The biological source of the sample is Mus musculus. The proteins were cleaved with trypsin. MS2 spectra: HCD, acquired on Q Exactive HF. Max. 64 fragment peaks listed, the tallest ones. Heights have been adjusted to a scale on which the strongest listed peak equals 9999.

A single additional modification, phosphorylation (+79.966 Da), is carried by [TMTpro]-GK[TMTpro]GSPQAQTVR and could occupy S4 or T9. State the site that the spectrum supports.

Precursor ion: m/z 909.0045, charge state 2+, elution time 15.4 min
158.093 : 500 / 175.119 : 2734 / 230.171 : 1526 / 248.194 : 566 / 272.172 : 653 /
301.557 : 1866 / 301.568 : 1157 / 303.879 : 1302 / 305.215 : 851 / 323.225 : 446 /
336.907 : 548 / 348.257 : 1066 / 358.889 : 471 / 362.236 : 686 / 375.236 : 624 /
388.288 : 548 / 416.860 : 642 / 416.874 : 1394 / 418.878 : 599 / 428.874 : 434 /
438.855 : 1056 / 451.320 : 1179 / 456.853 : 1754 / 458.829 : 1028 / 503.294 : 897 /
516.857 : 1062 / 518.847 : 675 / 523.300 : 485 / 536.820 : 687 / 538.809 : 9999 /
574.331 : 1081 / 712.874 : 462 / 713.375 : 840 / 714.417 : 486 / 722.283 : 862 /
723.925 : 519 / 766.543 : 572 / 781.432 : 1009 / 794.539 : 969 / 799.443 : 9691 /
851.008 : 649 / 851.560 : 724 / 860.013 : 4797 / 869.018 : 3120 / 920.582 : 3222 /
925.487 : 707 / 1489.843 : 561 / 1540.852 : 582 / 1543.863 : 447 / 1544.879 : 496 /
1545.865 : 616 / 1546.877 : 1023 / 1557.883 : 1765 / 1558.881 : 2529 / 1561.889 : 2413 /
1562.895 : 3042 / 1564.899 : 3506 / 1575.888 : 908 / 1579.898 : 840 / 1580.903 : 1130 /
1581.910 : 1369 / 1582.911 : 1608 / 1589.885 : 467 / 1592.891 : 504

site: S4 | peptide: [TMTpro]-GK[TMTpro]GS[Phospho]PQAQTVR. The ions y4 at 503.294, y5 at 574.331 and y7 at 799.443 fit S4 and not T9.

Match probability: 99%
Peak identities:
158.093 y1-NH3
175.119 y1
305.215 cleaved tag
362.236 b1
375.236 y3
503.294 y4
574.331 y5
712.874 b8-H2O(2+)
713.375 b8-NH3(2+)
766.543 a2
781.432 y7-H2O
794.539 b2
799.443 y7
851.560 b3
860.013 prec-H3PO4(2+)
920.582 b4-H3PO4
925.487 y9-H3PO4